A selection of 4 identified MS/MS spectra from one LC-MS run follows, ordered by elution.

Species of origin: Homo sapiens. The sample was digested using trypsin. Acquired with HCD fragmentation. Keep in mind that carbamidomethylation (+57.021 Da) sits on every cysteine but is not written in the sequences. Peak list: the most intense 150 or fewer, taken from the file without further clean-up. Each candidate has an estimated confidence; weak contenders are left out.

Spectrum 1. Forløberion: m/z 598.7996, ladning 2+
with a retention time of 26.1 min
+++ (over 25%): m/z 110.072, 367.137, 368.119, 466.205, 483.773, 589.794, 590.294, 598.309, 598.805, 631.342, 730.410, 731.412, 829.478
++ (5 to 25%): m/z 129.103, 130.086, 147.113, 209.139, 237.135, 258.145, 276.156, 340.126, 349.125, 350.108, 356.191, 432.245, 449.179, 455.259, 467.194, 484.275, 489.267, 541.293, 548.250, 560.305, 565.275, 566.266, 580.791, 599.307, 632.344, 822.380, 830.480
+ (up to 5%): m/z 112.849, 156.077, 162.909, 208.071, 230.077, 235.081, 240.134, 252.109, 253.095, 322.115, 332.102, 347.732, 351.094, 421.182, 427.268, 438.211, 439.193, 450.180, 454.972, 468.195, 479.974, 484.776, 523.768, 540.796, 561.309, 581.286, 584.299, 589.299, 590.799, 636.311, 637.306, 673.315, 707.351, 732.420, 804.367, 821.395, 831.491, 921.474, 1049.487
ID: DNHVVAAGGVEK selected as M+1
Est. probability: 85%
Fragment assignments: 730.410 = y8+, 829.478 = y9+, 367.137 = b3+, 598.805 = prec++ isotope, 731.412 = y8+ isotope, 631.342 = y7+, 598.309 = prec++, 589.794 = prec-NH3++, 590.294 = prec-NH3++ isotope, 483.773 = y10++, 466.205 = b4+, 110.072 = Imm-H, 830.480 = y9+ isotope, 350.108 = b3-NH3+, 599.307 = prec++ 2nd isotope, 484.275 = y10++ isotope, 560.305 = y6+, 489.267 = y5+, 258.145 = y2-H2O+, 349.125 = b3-H2O+, 276.156 = y2+, 632.344 = y7+ isotope, 565.275 = b5+, 449.179 = b4-NH3+, 147.113 = y1+, 237.135 = internal HV, 209.139 = internal HV-CO, 129.103 = y1-H2O+, 541.293 = y11++ isotope, 130.086 = y1-NH3+, 548.250 = b5-NH3+, 432.245 = y4+, 821.395 = b9+, 636.311 = b6+, 590.799 = prec-NH3++ 2nd isotope, 561.309 = y6+ isotope, 732.420 = y8+ 2nd isotope, 589.299 = prec-H2O++, 484.776 = y10++ 2nd isotope, 540.796 = y11++, 252.109 = internal NH, 804.367 = b9-NH3+, 438.211 = a4+, 450.180 = b4-NH3+ isotope, 707.351 = b7+, 230.077 = b2+

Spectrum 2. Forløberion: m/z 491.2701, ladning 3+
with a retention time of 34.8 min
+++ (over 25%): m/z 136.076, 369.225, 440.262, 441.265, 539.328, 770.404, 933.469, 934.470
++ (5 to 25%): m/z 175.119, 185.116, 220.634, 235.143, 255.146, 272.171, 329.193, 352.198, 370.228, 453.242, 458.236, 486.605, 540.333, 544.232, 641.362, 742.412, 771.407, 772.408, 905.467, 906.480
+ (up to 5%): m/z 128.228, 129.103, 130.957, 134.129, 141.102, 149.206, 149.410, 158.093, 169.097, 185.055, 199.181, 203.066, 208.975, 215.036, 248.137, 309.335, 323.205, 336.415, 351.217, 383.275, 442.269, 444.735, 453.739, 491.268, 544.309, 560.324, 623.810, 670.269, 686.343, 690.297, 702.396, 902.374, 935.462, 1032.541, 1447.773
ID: LLREEEYVAPPR
Est. probability: 99%
Fragment assignments: 440.262 = y4+, 770.404 = b6+, 369.225 = y3+, 136.076 = Imm-Y, 933.469 = b7+, 934.470 = b7+ isotope, 539.328 = y5+, 441.265 = y4+ isotope, 771.407 = b6+ isotope, 175.119 = y1+, 272.171 = y2+, 905.467 = a7+, 370.228 = y3+ isotope, 352.198 = y3-NH3+, 540.333 = y5+ isotope, 742.412 = a6+, 641.362 = b5+, 458.236 = b7-H2O++, 255.146 = y2-NH3+, 185.116 = y3++, 772.408 = b6+ 2nd isotope, 544.232 = internal REEE, 220.634 = y4++, 1032.541 = b8+, 169.097 = internal AP, 141.102 = internal AP-CO, 702.396 = y6+, 199.181 = a2+, 491.268 = prec+++, 442.269 = y4+ 2nd isotope, 383.275 = b3+, 351.217 = y3-H2O+, 158.093 = y1-NH3+

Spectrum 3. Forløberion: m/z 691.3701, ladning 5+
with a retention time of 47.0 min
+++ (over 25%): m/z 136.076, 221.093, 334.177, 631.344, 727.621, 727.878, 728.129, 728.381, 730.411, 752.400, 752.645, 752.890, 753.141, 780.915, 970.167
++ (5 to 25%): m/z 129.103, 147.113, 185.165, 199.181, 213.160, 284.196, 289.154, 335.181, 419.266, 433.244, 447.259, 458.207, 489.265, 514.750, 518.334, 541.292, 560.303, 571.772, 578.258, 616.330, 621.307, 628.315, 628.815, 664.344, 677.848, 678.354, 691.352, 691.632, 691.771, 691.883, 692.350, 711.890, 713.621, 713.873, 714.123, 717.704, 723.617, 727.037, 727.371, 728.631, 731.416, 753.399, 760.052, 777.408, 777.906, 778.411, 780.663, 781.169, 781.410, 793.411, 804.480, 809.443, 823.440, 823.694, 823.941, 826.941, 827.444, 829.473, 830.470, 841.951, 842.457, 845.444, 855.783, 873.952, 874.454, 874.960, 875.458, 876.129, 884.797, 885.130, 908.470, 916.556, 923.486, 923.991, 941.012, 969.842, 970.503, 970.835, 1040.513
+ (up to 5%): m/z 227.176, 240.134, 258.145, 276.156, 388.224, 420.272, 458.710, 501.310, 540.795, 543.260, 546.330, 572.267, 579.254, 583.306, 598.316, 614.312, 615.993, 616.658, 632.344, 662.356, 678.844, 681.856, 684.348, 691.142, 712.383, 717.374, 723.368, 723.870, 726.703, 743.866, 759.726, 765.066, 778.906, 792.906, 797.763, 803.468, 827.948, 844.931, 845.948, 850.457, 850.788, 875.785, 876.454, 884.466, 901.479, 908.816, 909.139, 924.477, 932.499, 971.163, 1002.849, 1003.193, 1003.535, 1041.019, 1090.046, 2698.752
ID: YGLLVGGAASHRYDLGGLVMVKDNHVVAAGGVEK
Est. probability: 99%
Fragment assignments: 334.177 = b3+, 730.411 = y8+, 221.093 = b2+, 631.344 = y7+, 136.076 = Imm-Y, 731.416 = y8+ isotope, 969.842 = y29+++, 447.259 = b4+, 419.266 = a4+, 777.408 = y15++, 908.470 = b26+++, 885.130 = y25+++ 2nd isotope, 560.303 = y6+, 777.906 = y15++ isotope, 826.941 = y16++, 129.103 = y1-H2O+, 284.196 = internal GLL, 884.797 = y25+++ isotope, 829.473 = y9+, 518.334 = a5+, 827.444 = y16++ isotope, 778.411 = y15++ 2nd isotope, 147.113 = y1+, 711.890 = y14++, 489.265 = y5+, 830.470 = y9+ isotope, 664.344 = b13-H2O++, 335.181 = b3+ isotope, 276.156 = y2+, 614.312 = y7-NH3+, 884.466 = y25+++, 546.330 = b5+, 662.356 = y13++, 540.795 = y11++, 632.344 = y7+ isotope, 583.306 = b12-NH3++, 1002.849 = y30+++, 598.316 = y12++, 827.948 = y16++ 2nd isotope, 258.145 = y2-H2O+, 420.272 = a4+ isotope

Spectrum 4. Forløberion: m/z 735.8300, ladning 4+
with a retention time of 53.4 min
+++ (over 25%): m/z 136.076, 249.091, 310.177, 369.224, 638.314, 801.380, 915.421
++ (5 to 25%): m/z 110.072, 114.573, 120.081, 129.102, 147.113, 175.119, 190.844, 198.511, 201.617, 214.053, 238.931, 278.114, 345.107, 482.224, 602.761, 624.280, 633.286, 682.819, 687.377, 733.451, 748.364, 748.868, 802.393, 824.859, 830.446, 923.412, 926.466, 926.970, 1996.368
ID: TM(+15.99)VGFGPEDDHFVAELTYNYGVGDYK
Est. probability: 90%
Fragment assignments: 136.076 = Imm-Y, 638.314 = y6+, 249.091 = b2+, 801.380 = y7+, 310.177 = y2+, 915.421 = y8+, 482.224 = y4+, 824.859 = b15++, 129.102 = y1-H2O+, 278.114 = internal YN, 147.113 = y1+, 110.072 = Imm-H, 120.081 = Imm-F